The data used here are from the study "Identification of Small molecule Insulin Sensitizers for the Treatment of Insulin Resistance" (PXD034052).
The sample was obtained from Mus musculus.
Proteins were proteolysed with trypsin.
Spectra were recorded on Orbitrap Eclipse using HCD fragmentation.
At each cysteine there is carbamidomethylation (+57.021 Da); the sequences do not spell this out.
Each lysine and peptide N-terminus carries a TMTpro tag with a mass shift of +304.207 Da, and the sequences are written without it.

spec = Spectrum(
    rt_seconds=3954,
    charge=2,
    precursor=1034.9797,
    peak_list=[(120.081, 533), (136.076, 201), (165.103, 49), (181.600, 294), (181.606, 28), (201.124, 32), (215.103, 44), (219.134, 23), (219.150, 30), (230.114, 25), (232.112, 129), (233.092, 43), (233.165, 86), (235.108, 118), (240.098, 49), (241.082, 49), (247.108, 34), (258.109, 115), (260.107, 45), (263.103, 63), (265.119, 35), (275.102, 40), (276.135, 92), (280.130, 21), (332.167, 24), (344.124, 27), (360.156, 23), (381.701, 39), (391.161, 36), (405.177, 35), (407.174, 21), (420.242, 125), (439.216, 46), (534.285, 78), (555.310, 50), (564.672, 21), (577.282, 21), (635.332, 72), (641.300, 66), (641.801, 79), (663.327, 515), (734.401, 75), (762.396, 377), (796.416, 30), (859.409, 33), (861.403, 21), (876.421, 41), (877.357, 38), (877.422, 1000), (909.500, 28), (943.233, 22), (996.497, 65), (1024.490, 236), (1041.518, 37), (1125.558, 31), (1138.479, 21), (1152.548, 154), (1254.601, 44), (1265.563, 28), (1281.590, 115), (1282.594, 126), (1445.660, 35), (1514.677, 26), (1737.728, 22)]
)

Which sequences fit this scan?
DNEVDFQEYCVFLS - secure, 99%

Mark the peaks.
[(877.42, "b5"), (120.08, "imm. F"), (663.33, "b3"), (762.40, "b4"), (1024.49, "b6"), (136.08, "imm. Y"), (1152.55, "b7"), (232.11, "int CV-CO"), (1282.59, "b8 13C"), (420.24, "b1"), (235.11, "int DF-CO"), (258.11, "int QE"), (1281.59, "b8"), (276.14, "int FQ"), (534.29, "b2"), (734.40, "a4"), (635.33, "a3"), (996.50, "a6"), (263.10, "int DF"), (240.10, "int QE-H2O"), (260.11, "int CV"), (215.10, "int VD"), (391.16, "int DFQ"), (405.18, "int FQE"), (859.41, "b5-H2O"), (201.12, "y2-H2O"), (230.11, "int QE-CO"), (219.13, "y2"), (407.17, "int CVF")]

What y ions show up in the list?
y2.